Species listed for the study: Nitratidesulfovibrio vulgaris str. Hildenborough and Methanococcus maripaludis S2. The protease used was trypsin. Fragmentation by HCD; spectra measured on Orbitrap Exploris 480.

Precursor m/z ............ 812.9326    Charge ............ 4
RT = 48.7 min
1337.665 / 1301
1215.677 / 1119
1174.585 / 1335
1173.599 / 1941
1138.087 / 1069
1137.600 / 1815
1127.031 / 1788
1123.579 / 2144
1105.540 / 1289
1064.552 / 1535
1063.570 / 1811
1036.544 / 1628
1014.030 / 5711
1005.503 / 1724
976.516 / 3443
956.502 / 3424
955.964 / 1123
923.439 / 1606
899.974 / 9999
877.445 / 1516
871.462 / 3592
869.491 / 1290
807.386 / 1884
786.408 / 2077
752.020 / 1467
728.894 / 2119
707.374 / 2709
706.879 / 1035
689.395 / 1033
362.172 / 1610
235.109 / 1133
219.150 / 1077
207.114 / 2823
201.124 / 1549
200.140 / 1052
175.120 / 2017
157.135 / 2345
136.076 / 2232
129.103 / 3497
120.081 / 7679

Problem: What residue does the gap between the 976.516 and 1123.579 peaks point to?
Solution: Peak-to-peak difference 147.063; matches phenylalanine (F), residue mass 147.068.

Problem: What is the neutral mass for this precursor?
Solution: (m/z − 1.00728) × 4 = 3247.701 Da.

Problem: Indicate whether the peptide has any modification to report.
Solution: No, nothing to report.

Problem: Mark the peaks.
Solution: 175.120 = y1+ +R | 707.374 = y5+ | 923.439 = y7+ +TD | 1036.544 = y8+ +I | 1173.599 = y9+ +H | 728.894 = y12++ +GLL | 786.408 = y13++ +D | 871.462 = y15++ +GL | 899.974 = y16++ +G | 956.502 = y17++ +L | 1014.030 = y18++ +D | 1063.570 = y19++ +V | 200.140 = b2+ +AK | 877.445 = b8+ | 976.516 = b9+ +V | 1123.579 = b10+ +F | 1337.665 = b12+ +VD | 1005.503 = y18-NH3++ | 362.172 = FVD internal | 120.081 = imm. F | 136.076 = imm. Y

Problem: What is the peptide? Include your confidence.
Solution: AKNITEYGVFVDLGGLDGLLHITDMSWKR, firm

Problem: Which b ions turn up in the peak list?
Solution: b2, b8, b9, b10 and b12.

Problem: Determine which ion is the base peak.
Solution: Ion: y16++. m/z: 899.974. Corresponds to the last 16 residues (GGLDGLLHITDMSWKR), charge 2+.

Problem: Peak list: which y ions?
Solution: y1, y5, y7, y8, y9, y12, y13, y15, y16, y17, y18 and y19.